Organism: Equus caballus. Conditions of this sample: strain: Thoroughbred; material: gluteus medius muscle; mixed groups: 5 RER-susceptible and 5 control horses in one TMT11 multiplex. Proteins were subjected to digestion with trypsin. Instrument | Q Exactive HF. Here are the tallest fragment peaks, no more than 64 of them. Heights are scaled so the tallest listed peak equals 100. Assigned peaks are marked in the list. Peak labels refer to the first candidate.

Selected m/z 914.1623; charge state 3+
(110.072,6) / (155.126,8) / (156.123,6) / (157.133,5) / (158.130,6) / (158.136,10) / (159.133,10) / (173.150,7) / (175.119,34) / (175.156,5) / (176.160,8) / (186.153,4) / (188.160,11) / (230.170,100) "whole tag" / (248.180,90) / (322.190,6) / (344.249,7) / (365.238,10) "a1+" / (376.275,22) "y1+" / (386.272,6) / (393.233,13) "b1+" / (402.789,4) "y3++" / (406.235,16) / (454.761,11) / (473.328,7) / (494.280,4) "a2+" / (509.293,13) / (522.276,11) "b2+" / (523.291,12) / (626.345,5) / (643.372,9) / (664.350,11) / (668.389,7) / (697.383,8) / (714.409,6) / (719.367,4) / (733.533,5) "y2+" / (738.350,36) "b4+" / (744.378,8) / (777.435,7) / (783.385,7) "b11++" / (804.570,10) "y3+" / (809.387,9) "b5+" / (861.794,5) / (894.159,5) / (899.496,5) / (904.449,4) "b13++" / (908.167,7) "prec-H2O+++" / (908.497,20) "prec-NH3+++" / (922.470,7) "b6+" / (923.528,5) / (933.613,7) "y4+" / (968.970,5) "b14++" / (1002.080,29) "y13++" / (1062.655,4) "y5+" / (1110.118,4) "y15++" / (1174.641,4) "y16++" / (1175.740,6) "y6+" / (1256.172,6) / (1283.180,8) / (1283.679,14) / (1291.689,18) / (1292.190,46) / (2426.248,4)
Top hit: (tmt)-YETDAIQRTEELEEAK(tmt)K(tmt) (0.99)
Elemental formula: C111[13C]12H201N26[15N]3O40; Precursor error: -9.1 ppm; Bond coverage: 11 of 16; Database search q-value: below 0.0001; Neutral mass: 2739.465 Da